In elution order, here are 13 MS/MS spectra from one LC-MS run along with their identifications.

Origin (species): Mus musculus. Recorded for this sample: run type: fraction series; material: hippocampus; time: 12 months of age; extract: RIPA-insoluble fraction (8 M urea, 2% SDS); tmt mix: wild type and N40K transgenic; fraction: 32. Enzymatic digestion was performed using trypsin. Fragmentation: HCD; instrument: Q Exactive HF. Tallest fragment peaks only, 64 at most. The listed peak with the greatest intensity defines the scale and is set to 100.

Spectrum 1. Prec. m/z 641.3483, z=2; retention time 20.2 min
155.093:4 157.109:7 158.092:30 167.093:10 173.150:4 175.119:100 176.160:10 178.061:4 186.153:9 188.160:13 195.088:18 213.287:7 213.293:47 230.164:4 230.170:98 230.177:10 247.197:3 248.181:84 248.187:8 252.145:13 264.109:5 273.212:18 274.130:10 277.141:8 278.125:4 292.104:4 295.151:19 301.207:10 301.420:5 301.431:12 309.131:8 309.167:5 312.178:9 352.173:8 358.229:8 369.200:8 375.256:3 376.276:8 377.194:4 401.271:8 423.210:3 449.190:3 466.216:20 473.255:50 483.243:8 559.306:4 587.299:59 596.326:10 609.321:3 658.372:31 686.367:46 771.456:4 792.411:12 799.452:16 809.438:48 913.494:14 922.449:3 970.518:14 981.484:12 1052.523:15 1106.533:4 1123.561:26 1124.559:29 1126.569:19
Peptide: [TMT6plex]-AGDNVLNGHR
Probability: 99%
Other possibilities: none in contention
Share of listed intensity explained: 64%; Source protein: SNF-related serine/threonine-protein kinase (Snrk, Q8VDU5); Observed mass: 1280.682 Da
Interpreted peaks: y1 = 175.119, y2 = 312.178, y3 = 369.200, y4 = 483.243, y5 = 596.326, y7 = 809.438, y9 = 981.484, b1 = 301.207, b2 = 358.229, b3 = 473.255, b4 = 587.299, b5 = 686.367, b6 = 799.452, b7 = 913.494, b8 = 970.518, y1-H2O = 157.109, y1-NH3 = 158.092, y2-NH3 = 295.151, y3-NH3 = 352.173, y4-NH3 = 466.216, y7-NH3 = 792.411, a1 = 273.212, a4 = 559.306, a5 = 658.372, a6 = 771.456, internal GH-CO = 167.093, internal GH = 195.088, internal NGH = 309.131, whole tag = 230.170

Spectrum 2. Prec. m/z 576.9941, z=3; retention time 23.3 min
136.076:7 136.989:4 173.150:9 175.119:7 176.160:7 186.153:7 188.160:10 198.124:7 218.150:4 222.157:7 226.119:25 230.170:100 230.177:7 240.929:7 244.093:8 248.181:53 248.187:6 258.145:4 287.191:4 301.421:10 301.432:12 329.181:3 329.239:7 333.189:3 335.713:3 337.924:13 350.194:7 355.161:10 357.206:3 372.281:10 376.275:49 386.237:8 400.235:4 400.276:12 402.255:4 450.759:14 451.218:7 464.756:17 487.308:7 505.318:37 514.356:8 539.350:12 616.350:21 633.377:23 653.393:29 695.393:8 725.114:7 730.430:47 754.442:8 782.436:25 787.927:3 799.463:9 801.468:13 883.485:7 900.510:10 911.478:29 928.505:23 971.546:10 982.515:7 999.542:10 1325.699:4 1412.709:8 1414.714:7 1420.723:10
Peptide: [TMT6plex]-GLRNEEAPQEK[TMT6plex]
Probability: 99%
Other possibilities: none in contention
Share of listed intensity explained: 66%; Source protein: Regulating synaptic membrane exocytosis protein 2 (Rims2, Q9EQZ7); Observed mass: 1727.960 Da
Interpreted peaks: y1 = 376.275, y2 = 505.318, y3 = 633.377, y4 = 730.430, y5 = 801.468, b1 = 287.191, b2 = 400.276, b4^2+ = 335.713, b5 = 799.463, b5^2+ = 400.235, b6 = 928.505, b6^2+ = 464.756, b7 = 999.542, y2-H2O = 487.308, y3-NH3 = 616.350, y4-NH3^2+ = 357.206, b3-NH3 = 539.350, b4-NH3 = 653.393, b5-NH3 = 782.436, b6-NH3 = 911.478, b7-NH3 = 982.515, a2 = 372.281, a6 = 900.510, a7 = 971.546, internal PQ-CO = 198.124, internal PQ = 226.119, internal NE = 244.093, internal PQE = 355.161, whole tag = 230.170

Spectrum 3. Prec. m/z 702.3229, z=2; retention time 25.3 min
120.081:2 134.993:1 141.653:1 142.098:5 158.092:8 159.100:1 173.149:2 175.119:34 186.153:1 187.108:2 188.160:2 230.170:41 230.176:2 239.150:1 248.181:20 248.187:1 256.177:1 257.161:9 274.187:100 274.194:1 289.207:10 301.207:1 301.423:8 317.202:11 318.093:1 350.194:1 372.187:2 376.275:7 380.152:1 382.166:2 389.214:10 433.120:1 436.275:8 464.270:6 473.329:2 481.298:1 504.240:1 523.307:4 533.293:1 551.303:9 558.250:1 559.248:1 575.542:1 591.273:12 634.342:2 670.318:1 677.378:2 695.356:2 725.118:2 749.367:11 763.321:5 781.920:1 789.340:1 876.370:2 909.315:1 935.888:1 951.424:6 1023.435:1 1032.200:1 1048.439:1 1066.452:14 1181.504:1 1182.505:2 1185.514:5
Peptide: [TMT6plex]-SFSM[Oxidation]DSDDVR
Probability: 99%
Other possibilities: none in contention
Share of listed intensity explained: 77%; Source protein: Ankyrin repeat- and BTB/POZ domain-containing protein 3 (Abtb3, Q6GQW0); Observed mass: 1402.631 Da
Interpreted peaks: y1 = 175.119, y2 = 274.187, y3 = 389.214, y4 = 504.240, y5 = 591.273, b1 = 317.202, b2 = 464.270, b3 = 551.303, y1-NH3 = 158.092, y2-H2O = 256.177, y2-NH3 = 257.161, y3-NH3 = 372.187, y7-CH4SO = 789.340, y8-CH4SO = 876.370, y9-CH4SO = 1023.435, b3-H2O = 533.293, b4-CH4SO = 634.342, b5-CH4SO = 749.367, b7-CH4SO = 951.424, b8-CH4SO = 1066.452, a1 = 289.207, a2 = 436.275, a3 = 523.307, precursor-CH4SO^2+ = 670.318, internal DSD = 318.093, internal DSDD = 433.120, immonium F = 120.081, whole tag = 230.170

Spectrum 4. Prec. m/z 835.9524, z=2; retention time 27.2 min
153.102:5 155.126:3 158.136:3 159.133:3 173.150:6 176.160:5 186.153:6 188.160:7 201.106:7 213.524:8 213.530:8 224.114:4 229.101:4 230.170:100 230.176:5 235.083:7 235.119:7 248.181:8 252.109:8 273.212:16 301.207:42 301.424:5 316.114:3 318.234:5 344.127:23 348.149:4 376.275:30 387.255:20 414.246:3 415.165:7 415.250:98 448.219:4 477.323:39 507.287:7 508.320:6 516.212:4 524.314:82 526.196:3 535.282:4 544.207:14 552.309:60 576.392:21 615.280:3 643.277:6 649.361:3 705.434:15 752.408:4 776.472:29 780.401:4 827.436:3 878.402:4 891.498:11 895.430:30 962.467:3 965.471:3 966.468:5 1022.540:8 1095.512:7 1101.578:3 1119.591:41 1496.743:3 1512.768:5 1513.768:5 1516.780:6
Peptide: [TMT6plex]-ANHPMDAEVTK[TMT6plex]
Probability: 99%
Other possibilities: none in contention
Share of listed intensity explained: 85%; Source protein: AP-2 complex subunit alpha-1 (Ap2a1, P17426); Observed mass: 1669.890 Da
Interpreted peaks: y1 = 376.275, y2 = 477.323, y3 = 576.392, y4 = 705.434, y5 = 776.472, y6 = 891.498, y7 = 1022.540, y8 = 1119.591, b1 = 301.207, b2 = 415.250, b3 = 552.309, b4 = 649.361, b5 = 780.401, b6 = 895.430, b6^2+ = 448.219, b7 = 966.468, b8 = 1095.512, y8-H2O = 1101.578, b3-NH3 = 535.282, b6-NH3 = 878.402, a1 = 273.212, a2 = 387.255, a3 = 524.314, a5 = 752.408, precursor-NH3^2+ = 827.436, internal PM-CO = 201.106, internal NH-CO = 224.114, internal PM = 229.101, internal HP = 235.119, internal NH = 252.109, internal DAE = 316.114, internal PMD = 344.127, internal PMDA = 415.165, internal PMDAE = 544.207, internal PMDAEV = 643.277, whole tag = 230.170

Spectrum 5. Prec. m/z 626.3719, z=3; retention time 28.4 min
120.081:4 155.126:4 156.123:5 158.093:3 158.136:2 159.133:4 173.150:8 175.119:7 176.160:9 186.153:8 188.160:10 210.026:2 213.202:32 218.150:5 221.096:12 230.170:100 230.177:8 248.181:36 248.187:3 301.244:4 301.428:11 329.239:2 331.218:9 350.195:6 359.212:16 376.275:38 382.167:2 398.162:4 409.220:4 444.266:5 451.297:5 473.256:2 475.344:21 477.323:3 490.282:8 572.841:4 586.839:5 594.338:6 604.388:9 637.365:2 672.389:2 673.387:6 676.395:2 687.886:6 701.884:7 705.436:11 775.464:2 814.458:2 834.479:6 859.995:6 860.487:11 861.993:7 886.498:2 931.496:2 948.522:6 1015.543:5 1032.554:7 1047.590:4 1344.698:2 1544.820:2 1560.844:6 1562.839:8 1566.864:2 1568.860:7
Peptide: [TMT6plex]-EGGK[TMT6plex]VNETEVK[TMT6plex]
Probability: 99%
Other possibilities: none in contention
Share of listed intensity explained: 43%; Source protein: Microtubule-associated protein 2 (Map2, P20357); Observed mass: 1876.094 Da
Interpreted peaks: y1 = 376.275, y2 = 475.344, y3 = 604.388, y4 = 705.436, y5 = 834.479, y6 = 948.522, y7 = 1047.590, b1 = 359.212, b3 = 473.256, b7^2+ = 586.839, b8^2+ = 637.365, b9^2+ = 701.884, y6-NH3 = 931.496, a1 = 331.218, whole tag = 230.170

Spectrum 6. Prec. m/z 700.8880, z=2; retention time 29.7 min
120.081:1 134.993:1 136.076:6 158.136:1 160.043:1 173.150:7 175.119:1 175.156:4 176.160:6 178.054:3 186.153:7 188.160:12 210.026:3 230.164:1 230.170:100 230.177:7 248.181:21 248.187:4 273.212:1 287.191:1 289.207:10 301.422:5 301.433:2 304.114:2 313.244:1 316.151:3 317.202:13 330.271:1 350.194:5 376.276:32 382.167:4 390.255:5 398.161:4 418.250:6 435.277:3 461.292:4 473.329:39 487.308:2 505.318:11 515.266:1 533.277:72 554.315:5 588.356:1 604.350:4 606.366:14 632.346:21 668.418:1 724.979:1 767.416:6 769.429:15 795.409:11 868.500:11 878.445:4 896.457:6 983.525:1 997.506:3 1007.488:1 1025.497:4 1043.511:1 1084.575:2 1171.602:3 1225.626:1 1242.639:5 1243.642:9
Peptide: [TMT6plex]-STDVYTEK[TMT6plex]
Probability: 99%
Other possibilities: none in contention
Share of listed intensity explained: 67%; Source protein: Syndecan-2 (Sdc2, P43407); Observed mass: 1399.761 Da
Interpreted peaks: y1 = 376.276, y2 = 505.318, y3 = 606.366, y4 = 769.429, y5 = 868.500, y6 = 983.525, y7 = 1084.575, b1 = 317.202, b2 = 418.250, b3 = 533.277, b4 = 632.346, b5 = 795.409, b6 = 896.457, b7 = 1025.497, y2-H2O = 487.308, y3-H2O = 588.356, b3-H2O = 515.266, b6-H2O = 878.445, b7-H2O = 1007.488, a1 = 289.207, a2 = 390.255, a4 = 604.350, a5 = 767.416, a7 = 997.506, internal TDV = 316.151, immonium Y = 136.076, whole tag = 230.170

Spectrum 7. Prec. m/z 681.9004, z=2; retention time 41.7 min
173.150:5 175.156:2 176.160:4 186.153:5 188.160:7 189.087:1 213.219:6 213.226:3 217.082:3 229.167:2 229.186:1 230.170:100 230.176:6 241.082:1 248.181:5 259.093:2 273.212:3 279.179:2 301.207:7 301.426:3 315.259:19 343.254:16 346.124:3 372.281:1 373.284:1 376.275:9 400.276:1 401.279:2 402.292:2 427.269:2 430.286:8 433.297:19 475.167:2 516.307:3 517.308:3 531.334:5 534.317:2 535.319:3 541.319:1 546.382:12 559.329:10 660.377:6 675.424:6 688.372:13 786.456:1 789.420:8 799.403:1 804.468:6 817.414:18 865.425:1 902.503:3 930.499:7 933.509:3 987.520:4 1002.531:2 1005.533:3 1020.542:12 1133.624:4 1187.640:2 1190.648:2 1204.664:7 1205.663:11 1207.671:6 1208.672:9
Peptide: [TMT6plex]-ISEEELGK[TMT6plex]
Probability: 99%
Other possibilities: none in contention
Share of listed intensity explained: 71%; Source protein: Ankyrin repeat and sterile alpha motif domain-containing protein 1B (Anks1b, Q8BIZ1); Observed mass: 1361.786 Da
Interpreted peaks: y1 = 376.275, y2 = 433.297, y3 = 546.382, y4 = 675.424, y5 = 804.468, y6 = 933.509, y7 = 1020.542, b1 = 343.254, b2 = 430.286, b3 = 559.329, b4 = 688.372, b5 = 817.414, b6 = 930.499, b7 = 987.520, y5-H2O = 786.456, y7-H2O = 1002.531, b3-H2O = 541.319, b5-H2O = 799.403, a1 = 315.259, a2 = 402.292, a3 = 531.334, a4 = 660.377, a5 = 789.420, a6 = 902.503, internal SE-CO = 189.087, internal SE = 217.082, internal EE-H2O = 241.082, internal EE = 259.093, internal SEE = 346.124, internal SEEE = 475.167, whole tag = 230.170

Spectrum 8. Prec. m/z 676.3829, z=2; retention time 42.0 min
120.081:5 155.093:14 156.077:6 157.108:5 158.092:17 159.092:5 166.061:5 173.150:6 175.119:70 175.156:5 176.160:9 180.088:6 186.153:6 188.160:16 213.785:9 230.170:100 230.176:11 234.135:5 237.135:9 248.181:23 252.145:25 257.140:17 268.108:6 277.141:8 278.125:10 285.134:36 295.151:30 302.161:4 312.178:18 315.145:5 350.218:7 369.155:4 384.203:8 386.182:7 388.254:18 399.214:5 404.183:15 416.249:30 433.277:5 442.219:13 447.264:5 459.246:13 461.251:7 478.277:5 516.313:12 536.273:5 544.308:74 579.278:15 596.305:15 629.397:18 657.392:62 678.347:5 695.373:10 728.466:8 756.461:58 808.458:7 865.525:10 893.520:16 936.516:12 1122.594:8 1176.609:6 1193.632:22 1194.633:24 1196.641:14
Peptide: [TMT6plex]-WQIVHFHR
Probability: 99%
Other possibilities: none in contention
Share of listed intensity explained: 71%; Source protein: Calcium/calmodulin-dependent protein kinase type II subunit alpha (Camk2a, P11798); Observed mass: 1350.751 Da
Interpreted peaks: y1 = 175.119, y2 = 312.178, y3 = 459.246, y4 = 596.305, y5 = 695.373, y6 = 808.458, y7 = 936.516, b1 = 416.249, b2 = 544.308, b3 = 657.392, b4 = 756.461, b5 = 893.520, b5^2+ = 447.264, y1-H2O = 157.108, y1-NH3 = 158.092, y2-NH3 = 295.151, y3-NH3 = 442.219, y4-NH3 = 579.278, y5-NH3 = 678.347, a1 = 388.254, a2 = 516.313, a3 = 629.397, a4 = 728.466, a5 = 865.525, internal VH = 237.135, internal HF-CO = 257.140, internal HF = 285.134, internal IVH = 350.218, internal VHF = 384.203, internal QIVH = 478.277, immonium F = 120.081, immonium W = 159.092, whole tag = 230.170

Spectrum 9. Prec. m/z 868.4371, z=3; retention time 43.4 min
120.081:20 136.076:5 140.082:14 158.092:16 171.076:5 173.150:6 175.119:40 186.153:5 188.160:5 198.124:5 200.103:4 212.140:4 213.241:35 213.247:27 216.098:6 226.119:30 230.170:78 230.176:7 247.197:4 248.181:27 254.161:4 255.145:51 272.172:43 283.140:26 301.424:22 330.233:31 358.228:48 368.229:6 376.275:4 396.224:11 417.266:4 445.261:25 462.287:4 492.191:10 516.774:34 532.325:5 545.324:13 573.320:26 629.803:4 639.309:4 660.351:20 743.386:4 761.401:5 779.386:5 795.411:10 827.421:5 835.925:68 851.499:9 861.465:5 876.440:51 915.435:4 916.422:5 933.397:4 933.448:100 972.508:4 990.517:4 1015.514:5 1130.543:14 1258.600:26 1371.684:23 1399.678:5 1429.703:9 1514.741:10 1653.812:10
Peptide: [TMT6plex]-QSQSTGDPQGLQDRPSC[Carbamidomethyl]FIPR
Probability: 99%
Other possibilities: none in contention
Share of listed intensity explained: 79%; Source protein: Protein Shroom2 (Shroom2, A2ALU4); Observed mass: 2602.289 Da
Interpreted peaks: y1 = 175.119, y2 = 272.172, y4 = 532.325, y6 = 779.386, y7 = 876.440, y8^2+ = 516.774, y14^2+ = 835.925, b1 = 358.228, b2 = 445.261, b3 = 573.320, b4 = 660.351, b5 = 761.401, b7 = 933.448, y1-NH3 = 158.092, y2-H2O = 254.161, y2-NH3 = 255.145, y3-NH3 = 368.229, y8-NH3 = 1015.514, y9-NH3 = 1130.543, y10-NH3 = 1258.600, y10-NH3^2+ = 629.803, y11-NH3 = 1371.684, y14-NH3 = 1653.812, b5-H2O = 743.386, b7-H2O = 915.435, b7-NH3 = 916.422, a1 = 330.233, a2 = 417.266, a3 = 545.324, internal PQ-CO = 198.124, internal SQ = 216.098, internal PQ = 226.119, internal PQG = 283.140, internal PQGL = 396.224, internal PSC[Carbamidomethyl]F = 492.191, internal PQGLQD = 639.309, immonium F = 120.081, whole tag = 230.170

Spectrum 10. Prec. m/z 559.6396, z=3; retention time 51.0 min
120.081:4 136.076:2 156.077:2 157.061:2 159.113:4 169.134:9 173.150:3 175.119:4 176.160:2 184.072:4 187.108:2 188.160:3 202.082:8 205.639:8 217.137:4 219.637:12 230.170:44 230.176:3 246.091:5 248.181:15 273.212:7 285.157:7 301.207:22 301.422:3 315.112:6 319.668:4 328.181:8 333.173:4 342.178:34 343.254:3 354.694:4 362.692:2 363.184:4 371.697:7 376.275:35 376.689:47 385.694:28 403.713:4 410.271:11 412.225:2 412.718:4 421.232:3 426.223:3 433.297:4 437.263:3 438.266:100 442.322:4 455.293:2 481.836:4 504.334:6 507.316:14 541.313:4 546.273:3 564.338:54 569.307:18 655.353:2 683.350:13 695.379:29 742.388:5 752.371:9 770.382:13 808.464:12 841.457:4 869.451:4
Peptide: [TMT6plex]-AHMNSVLMGMK[TMT6plex]
Probability: 99%
Other possibilities: none in contention
Share of listed intensity explained: 80%; Source protein: Charged multivesicular body protein 3 (Chmp3, Q9CQ10); Observed mass: 1675.897 Da
Interpreted peaks: y1 = 376.275, y2 = 507.316, y3 = 564.338, y4 = 695.379, y5 = 808.464, b1 = 301.207, b2 = 438.266, b2^2+ = 219.637, b3 = 569.307, b3^2+ = 285.157, b4 = 683.350, b4^2+ = 342.178, b5 = 770.382, b5^2+ = 385.694, b6 = 869.451, b4-H2O^2+ = 333.173, b5-H2O = 752.371, b5-H2O^2+ = 376.689, b6-H2O^2+ = 426.223, a1 = 273.212, a2 = 410.271, a3 = 541.313, a4 = 655.353, a5 = 742.388, a6 = 841.457, internal SV-CO = 159.113, internal NS-H2O = 184.072, internal SV = 187.108, internal NS = 202.082, internal MN = 246.091, whole tag = 230.170

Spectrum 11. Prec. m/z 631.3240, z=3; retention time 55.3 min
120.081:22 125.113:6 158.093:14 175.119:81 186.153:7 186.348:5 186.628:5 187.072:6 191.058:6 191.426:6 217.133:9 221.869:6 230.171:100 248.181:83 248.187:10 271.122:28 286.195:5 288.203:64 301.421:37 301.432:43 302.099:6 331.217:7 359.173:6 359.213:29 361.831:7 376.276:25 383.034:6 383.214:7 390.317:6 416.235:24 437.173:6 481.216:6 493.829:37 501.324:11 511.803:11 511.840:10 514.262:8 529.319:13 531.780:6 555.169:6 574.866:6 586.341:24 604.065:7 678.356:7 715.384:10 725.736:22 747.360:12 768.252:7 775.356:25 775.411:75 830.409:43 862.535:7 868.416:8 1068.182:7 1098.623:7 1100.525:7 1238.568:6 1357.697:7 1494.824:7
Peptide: [TMT6plex]-EGLGEDMRPFNELR
Probability: 99%
Other possibilities: none in contention
Share of listed intensity explained: 52%; Source protein: Protein TANC1 (Tanc1, Q0VGY8); Observed mass: 1890.950 Da
Interpreted peaks: y1 = 175.119, y2 = 288.203, y5 = 678.356, y6 = 775.411, y8^2+ = 531.780, b1 = 359.213, b2 = 416.235, b3 = 529.319, b4 = 586.341, b5 = 715.384, b6 = 830.409, y1-NH3 = 158.093, y4-NH3 = 514.262, b8-NH3 = 1100.525, a1 = 331.217, a3 = 501.324, internal GE = 187.072, internal GED = 302.099, internal PFN = 359.173, immonium F = 120.081, whole tag = 230.171

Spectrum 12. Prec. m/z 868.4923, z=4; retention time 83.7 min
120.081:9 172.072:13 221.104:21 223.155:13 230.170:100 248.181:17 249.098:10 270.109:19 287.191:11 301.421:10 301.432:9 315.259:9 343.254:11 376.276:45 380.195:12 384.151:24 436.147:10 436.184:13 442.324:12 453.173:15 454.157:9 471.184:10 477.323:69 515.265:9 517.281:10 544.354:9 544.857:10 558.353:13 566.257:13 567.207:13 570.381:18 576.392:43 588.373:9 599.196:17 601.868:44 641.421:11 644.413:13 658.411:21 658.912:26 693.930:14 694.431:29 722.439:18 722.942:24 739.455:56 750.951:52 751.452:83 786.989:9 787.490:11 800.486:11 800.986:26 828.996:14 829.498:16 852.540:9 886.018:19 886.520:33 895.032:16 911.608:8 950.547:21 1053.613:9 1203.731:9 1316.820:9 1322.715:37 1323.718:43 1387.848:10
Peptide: [TMT6plex]-GPK[TMT6plex]GLGFSIAGGVGNQHIPGDNSIYVTK[TMT6plex]
Probability: 99%
Other possibilities: none in contention
Share of listed intensity explained: 66%; Observed mass: 3469.940 Da
Interpreted peaks: y1 = 376.276, y2 = 477.323, y3 = 576.392, y4 = 739.455, y5 = 852.540, y7 = 1053.613, y10 = 1322.715, b1 = 287.191, b5 = 911.608, b7^2+ = 558.353, b8^2+ = 601.868, b9^2+ = 658.411, b10^2+ = 693.930, b11^2+ = 722.439, b12^2+ = 750.951, b13^2+ = 800.486, b14^2+ = 828.996, b15^2+ = 886.018, internal PGD = 270.109, internal PGDN = 384.151, internal PGDNS = 471.184, immonium F = 120.081, whole tag = 230.170, b9^2+ isotope = 658.912, b11^2+ isotope = 722.942, b12^2+ isotope = 751.452, b14^2+ isotope = 829.498, b15^2+ isotope = 886.520, y10 isotope = 1323.718

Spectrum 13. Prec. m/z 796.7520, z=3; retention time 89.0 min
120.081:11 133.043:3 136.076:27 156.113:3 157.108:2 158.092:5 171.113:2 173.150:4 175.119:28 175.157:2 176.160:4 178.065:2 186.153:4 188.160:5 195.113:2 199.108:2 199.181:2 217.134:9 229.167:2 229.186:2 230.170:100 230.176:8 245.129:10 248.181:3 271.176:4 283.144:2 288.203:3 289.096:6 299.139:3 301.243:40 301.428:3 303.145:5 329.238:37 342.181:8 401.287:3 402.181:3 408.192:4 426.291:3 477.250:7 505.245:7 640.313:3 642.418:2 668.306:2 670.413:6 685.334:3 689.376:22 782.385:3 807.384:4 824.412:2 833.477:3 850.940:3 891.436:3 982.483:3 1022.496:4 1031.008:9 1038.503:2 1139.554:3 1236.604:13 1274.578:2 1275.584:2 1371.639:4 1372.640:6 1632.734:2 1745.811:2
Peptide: [TMT6plex]-VPPFYYRPTFSDC[Carbamidomethyl]QLLR
Probability: 99%
Other possibilities: none in contention
Share of listed intensity explained: 77%; Source protein: ArfGAP with dual PH domains 1 (Adap1, E9PY16); Observed mass: 2387.234 Da
Interpreted peaks: y1 = 175.119, y2 = 288.203, y3 = 401.287, y5 = 689.376, y7 = 891.436, y8 = 1038.503, y9 = 1139.554, y10 = 1236.604, b1 = 329.238, b2 = 426.291, b4 = 670.413, b5 = 833.477, y1-H2O = 157.108, y1-NH3 = 158.092, y2-NH3 = 271.176, a1 = 301.243, a4 = 642.418, internal PT-CO = 171.113, internal PP = 195.113, internal PT = 199.108, internal PF-CO = 217.134, internal PF = 245.129, internal C[Carbamidomethyl]Q = 289.096, internal PPF = 342.181, internal C[Carbamidomethyl]QL = 402.181, internal PFY = 408.192, internal PPFY = 505.245, internal PPFYY = 668.306, internal PPFYYR = 824.412, immonium F = 120.081, immonium C(cam) = 133.043, immonium Y = 136.076, whole tag = 230.170